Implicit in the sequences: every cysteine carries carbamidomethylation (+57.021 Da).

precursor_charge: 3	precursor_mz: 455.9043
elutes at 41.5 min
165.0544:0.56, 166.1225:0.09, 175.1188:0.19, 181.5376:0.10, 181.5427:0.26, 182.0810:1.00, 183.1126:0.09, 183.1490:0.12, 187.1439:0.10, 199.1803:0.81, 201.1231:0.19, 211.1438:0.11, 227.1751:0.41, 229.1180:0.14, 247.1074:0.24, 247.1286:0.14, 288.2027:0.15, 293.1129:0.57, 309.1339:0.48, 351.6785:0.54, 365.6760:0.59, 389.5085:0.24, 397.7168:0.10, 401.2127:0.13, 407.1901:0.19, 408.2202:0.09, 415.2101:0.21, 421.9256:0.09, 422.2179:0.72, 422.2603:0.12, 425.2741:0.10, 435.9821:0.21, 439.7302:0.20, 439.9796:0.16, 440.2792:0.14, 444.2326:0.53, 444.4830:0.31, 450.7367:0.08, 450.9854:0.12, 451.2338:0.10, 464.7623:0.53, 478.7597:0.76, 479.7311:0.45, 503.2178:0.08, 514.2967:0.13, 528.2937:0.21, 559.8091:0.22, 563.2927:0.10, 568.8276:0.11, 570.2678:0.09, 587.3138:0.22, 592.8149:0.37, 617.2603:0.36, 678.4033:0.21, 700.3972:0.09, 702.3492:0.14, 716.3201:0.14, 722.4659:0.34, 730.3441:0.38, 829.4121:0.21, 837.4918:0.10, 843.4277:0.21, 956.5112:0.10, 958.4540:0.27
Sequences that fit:
1. LLPHMHNIVEY: 99%
Modified residues: none; Chemical formula: C63H96N16O16S; Error: -0.0 ppm; Share of listed intensity explained: 37%; Bond coverage: 5 of 10; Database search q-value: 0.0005; Protein's organism: Homo sapiens; Order not fixed by the main ion series: P3-N7
Fragment matches: y1 182.08 | a2 199.18 | b2 227.18 | y2-H2O 293.11 | b7++ 422.22 | b8++ 478.76 | internal PHMH 503.22 | b9++ 528.29 | y9++ 570.27 | b10++ 592.81 | internal PHMHN 617.26 | internal PHMHNI 730.34 | b7 843.43 | b8 956.51

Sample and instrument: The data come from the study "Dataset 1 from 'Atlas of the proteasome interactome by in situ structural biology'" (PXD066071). The sample was sourced from Homo sapiens. The proteins had been digested by trypsin. Acquisition instrument: Orbitrap Eclipse.